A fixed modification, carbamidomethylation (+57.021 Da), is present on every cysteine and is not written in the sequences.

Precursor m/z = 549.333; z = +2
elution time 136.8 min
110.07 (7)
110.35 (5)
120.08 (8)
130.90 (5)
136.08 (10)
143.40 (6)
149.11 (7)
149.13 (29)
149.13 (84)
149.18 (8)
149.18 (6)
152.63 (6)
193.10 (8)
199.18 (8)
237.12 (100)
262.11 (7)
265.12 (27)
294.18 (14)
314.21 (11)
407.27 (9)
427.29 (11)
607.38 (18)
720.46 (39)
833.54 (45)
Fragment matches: 120.08 -> imm. F; 136.08 -> imm. Y; 237.12 -> a2; 265.12 -> b2; 294.18 -> y2; 314.21 -> IIS internal; 407.27 -> y3; 427.29 -> IISI internal; 607.38 -> y5; 720.46 -> y6; 833.54 -> y7
ID: TYIISILFK 98%
Modified residues: none
Molecular formula: C55H88N10O13
Theoretical neutral mass: 1096.6532 Da
Share of listed intensity explained: 61%
Bond coverage: 5 of 8
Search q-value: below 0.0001
Precursor neutral mass: 1096.651 Da
Order not shown by the fragments: T1-Y2, S5-I6, F8-K9

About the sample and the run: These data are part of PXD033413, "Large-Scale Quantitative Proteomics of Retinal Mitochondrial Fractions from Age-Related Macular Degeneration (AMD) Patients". The sample derives from Homo sapiens. Experimental condition: material: retinal pigment epithelium, organelle-enriched fraction; clinical group: early AMD (Minnesota Grading System stage 2). The sample was digested using trypsin. Run on Orbitrap Fusion Lumos.